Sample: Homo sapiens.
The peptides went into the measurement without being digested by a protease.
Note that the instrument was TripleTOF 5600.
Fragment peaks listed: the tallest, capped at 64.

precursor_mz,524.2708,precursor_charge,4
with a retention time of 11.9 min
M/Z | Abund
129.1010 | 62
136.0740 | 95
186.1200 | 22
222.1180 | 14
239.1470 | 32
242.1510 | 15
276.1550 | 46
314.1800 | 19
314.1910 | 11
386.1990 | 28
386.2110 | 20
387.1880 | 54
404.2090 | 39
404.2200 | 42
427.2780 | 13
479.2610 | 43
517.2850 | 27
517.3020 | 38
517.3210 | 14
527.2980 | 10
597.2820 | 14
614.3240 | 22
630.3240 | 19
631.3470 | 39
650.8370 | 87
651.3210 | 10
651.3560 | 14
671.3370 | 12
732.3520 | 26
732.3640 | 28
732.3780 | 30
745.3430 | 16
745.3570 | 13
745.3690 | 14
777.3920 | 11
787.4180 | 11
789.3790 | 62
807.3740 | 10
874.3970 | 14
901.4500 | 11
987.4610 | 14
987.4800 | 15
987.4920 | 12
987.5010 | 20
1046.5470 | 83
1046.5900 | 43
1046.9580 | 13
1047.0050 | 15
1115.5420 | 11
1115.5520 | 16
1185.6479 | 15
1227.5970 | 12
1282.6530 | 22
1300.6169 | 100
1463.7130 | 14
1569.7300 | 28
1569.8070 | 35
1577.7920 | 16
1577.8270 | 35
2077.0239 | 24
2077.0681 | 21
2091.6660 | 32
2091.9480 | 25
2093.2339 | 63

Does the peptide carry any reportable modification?
The answer is no.

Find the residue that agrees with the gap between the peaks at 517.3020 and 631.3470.
It works out to 114.0450, which fits asparagine (N) (residue mass 114.0429).

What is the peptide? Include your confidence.
GKQLEDGRTLSDYNIQKE (high, 99%)

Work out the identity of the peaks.
136.0740 is Y immonium | 186.1200 is b2 | 242.1510 is internal QL | 276.1550 is y2 | 314.1800 is b3 | 386.1990 is y3-H2O | 387.1880 is y3-NH3 | 404.2090 is y3 | 427.2780 is b4 | 517.3020 is y4 | 597.2820 is y10-NH3^2 | 614.3240 is y5-NH3 | 631.3470 is y5 | 650.8370 is b12^2 | 671.3370 is b6 | 732.3640 is b13^2 | 777.3920 is y6-NH3 | 789.3790 is b14^2 | 901.4500 is b16-NH3^2 | 1185.6479 is b11 | 1282.6530 is b12-H2O | 1300.6169 is b12 | 1463.7130 is b13 | 1577.7920 is b14

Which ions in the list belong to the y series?
y2, y3, y4 and y5.

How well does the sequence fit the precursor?
The mass error is +7.2 ppm, as the calculated m/z is 524.2670.